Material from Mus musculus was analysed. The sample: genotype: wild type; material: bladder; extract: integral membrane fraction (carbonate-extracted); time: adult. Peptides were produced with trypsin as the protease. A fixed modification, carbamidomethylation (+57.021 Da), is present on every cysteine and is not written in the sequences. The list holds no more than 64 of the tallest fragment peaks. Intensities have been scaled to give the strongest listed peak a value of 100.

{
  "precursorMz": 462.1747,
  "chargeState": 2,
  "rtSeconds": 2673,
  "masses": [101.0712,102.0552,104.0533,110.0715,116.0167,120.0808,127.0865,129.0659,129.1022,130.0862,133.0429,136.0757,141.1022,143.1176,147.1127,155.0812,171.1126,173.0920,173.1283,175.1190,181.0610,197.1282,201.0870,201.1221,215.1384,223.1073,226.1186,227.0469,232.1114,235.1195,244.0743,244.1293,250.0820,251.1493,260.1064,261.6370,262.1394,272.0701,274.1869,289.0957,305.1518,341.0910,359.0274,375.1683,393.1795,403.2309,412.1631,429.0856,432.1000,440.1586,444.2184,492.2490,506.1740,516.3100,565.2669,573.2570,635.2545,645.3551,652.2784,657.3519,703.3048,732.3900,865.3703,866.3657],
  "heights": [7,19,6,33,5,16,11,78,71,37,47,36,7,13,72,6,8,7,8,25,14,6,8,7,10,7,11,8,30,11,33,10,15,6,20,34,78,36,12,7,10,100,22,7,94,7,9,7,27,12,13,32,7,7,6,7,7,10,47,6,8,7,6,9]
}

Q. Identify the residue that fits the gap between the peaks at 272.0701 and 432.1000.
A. Gap 160.0299: cysteine (C) with carbamidomethylation, residue mass 160.0306.

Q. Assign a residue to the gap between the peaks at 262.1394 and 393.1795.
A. Peak-to-peak difference 131.0401; matches methionine (M), residue mass 131.0405.

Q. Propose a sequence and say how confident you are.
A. (-17.03)-QCCVMDK [99%]

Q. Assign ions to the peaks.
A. 147.1127 is y_1 | 262.1394 is y_2 | 393.1795 is y_3 | 492.2490 is y_4 | 652.2784 is y_5 | 272.0701 is b_2 | 432.1000 is b_3 | 129.1022 is y_1-18 | 130.0862 is y_1-17 | 244.1293 is y_2-18 | 375.1683 is y_3-18 | 635.2545 is y_5-17 | 244.0743 is a_2 | 506.1740 is internal-CVMD | 101.0712 is imm. Q | 104.0533 is imm. M | 133.0429 is imm. C(cam)